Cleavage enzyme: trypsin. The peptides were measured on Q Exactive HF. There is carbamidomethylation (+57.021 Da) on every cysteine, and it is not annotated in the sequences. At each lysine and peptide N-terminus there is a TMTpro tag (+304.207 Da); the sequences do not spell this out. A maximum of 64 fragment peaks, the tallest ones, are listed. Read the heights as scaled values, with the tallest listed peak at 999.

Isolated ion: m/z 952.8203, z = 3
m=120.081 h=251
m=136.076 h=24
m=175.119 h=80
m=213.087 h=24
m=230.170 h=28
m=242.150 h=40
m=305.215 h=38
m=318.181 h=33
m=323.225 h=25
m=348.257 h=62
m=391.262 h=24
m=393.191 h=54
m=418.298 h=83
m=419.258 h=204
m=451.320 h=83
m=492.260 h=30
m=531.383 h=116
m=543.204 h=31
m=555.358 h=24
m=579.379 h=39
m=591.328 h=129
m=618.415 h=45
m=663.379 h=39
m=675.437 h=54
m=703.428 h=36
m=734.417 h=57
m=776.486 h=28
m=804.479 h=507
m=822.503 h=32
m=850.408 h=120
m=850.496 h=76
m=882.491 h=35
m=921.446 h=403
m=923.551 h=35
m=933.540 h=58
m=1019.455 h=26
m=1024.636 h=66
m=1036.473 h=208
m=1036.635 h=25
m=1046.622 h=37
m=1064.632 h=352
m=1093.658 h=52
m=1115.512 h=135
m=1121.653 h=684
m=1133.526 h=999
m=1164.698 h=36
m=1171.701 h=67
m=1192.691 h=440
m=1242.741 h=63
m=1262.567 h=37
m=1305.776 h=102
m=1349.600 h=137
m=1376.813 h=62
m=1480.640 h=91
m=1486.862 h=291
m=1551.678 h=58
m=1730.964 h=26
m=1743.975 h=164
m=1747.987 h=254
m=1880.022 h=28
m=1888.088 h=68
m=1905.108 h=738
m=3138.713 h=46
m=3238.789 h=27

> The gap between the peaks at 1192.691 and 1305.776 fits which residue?
Spacing 113.085 -> leucine or isoleucine (L/I), residue mass 113.084.

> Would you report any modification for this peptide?
Yes, the peptide bears deamidation on N16.

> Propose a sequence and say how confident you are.
LISGEFIGALAMSEPN[Deamidated]AGSDVVSMR
Probability correct: 0.99

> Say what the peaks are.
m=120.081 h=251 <imm F>
m=136.076 h=24 <?>
m=175.119 h=80 <y1>
m=213.087 h=24 <int. PN[Deamidated]>
m=230.170 h=28 <?>
m=242.150 h=40 <int. IGA>
m=305.215 h=38 <tag ion>
m=318.181 h=33 <int. FIG>
m=323.225 h=25 <?>
m=348.257 h=62 <?>
m=391.262 h=24 <?>
m=393.191 h=54 <y3>
m=418.298 h=83 <b1>
m=419.258 h=204 <?>
m=451.320 h=83 <?>
m=492.260 h=30 <y4>
m=531.383 h=116 <b2>
m=543.204 h=31 <int. PN[Deamidated]AGSD>
m=555.358 h=24 <?>
m=579.379 h=39 <?>
m=591.328 h=129 <y5>
m=618.415 h=45 <b3>
m=663.379 h=39 <?>
m=675.437 h=54 <b4>
m=703.428 h=36 <?>
m=734.417 h=57 <?>
m=776.486 h=28 <a5>
m=804.479 h=507 <b5>
m=822.503 h=32 <?>
m=850.408 h=120 <y8>
m=850.496 h=76 <?>
m=882.491 h=35 <?>
m=921.446 h=403 <y9>
m=923.551 h=35 <?>
m=933.540 h=58 <b6-18>
m=1019.455 h=26 <y10-17>
m=1024.636 h=66 <?>
m=1036.473 h=208 <y10>
m=1036.635 h=25 <a7>
m=1046.622 h=37 <b7-18>
m=1064.632 h=352 <b7>
m=1093.658 h=52 <a8>
m=1115.512 h=135 <y11-18>
m=1121.653 h=684 <b8>
m=1133.526 h=999 <y11>
m=1164.698 h=36 <a9>
m=1171.701 h=67 <?>
m=1192.691 h=440 <b9>
m=1242.741 h=63 <?>
m=1262.567 h=37 <y12>
m=1305.776 h=102 <b10>
m=1349.600 h=137 <y13>
m=1376.813 h=62 <b11>
m=1480.640 h=91 <y14>
m=1486.862 h=291 <?>
m=1551.678 h=58 <y15>
m=1730.964 h=26 <?>
m=1743.975 h=164 <?>
m=1747.987 h=254 <?>
m=1880.022 h=28 <?>
m=1888.088 h=68 <?>
m=1905.108 h=738 <?>
m=3138.713 h=46 <?>
m=3238.789 h=27 <?>

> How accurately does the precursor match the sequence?
With a calculated m/z of 952.8196, the error comes to +0.7 ppm.

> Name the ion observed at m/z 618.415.
The identity of the m/z 618.415 peak is b3: the first 3 residues (LIS), charge 1+.